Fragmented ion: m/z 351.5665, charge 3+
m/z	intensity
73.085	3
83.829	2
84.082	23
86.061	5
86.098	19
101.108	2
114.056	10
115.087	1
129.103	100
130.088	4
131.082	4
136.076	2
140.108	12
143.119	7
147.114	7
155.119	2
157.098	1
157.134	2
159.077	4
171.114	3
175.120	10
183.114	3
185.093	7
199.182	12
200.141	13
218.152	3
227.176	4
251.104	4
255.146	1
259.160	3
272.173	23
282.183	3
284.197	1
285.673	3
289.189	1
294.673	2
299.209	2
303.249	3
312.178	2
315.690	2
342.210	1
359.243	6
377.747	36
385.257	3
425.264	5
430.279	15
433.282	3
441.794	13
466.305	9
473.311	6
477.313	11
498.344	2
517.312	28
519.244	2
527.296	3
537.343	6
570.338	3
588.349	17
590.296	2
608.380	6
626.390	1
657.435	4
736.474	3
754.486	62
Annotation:
- imm. K-17, 84.082
- imm. K, 101.108
- y1-18, 129.103
- y1-17, 130.088
- a2, 143.119
- y1, 147.114
- b2, 171.114
- y2-18, 200.141
- y2, 218.152
- b3-17, 282.183
- y3, 289.189
- b3, 299.209
- y6^2, 377.747
- y7-17^2, 433.282
- y7^2, 441.794
- PK[Propionyl]K[Propionyl] internal, 466.305
- y4, 473.311
- y8^2, 477.313
- PK[Propionyl]K[Propionyl]A internal, 537.343
- PK[Propionyl]K[Propionyl]AA internal, 608.380
- y5, 657.435
- y6, 754.486
Best match: VAKPK[Propionyl]K[Propionyl]AAK
Confidence: 0.90
Competing matches: nothing close
Calculated mass: 1051.6754 Da
Precursor mass error: +2.2 ppm
Share of listed intensity explained: 57%
Cleavages seen: 8 of 8
Protein: Histone H1.2 (H1-2, P16403)
Position in protein: 179-187
Species: Homo sapiens
Residues the ladder does not order: none

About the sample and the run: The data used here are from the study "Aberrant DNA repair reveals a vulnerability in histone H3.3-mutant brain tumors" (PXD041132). The sample is from Homo sapiens. Experimental condition: strain: U2OS; material: cells (histone gel bands from total extract). The proteins were cleaved with trypsin. The instrument in this experiment was Q Exactive HF; ions were fragmented by HCD.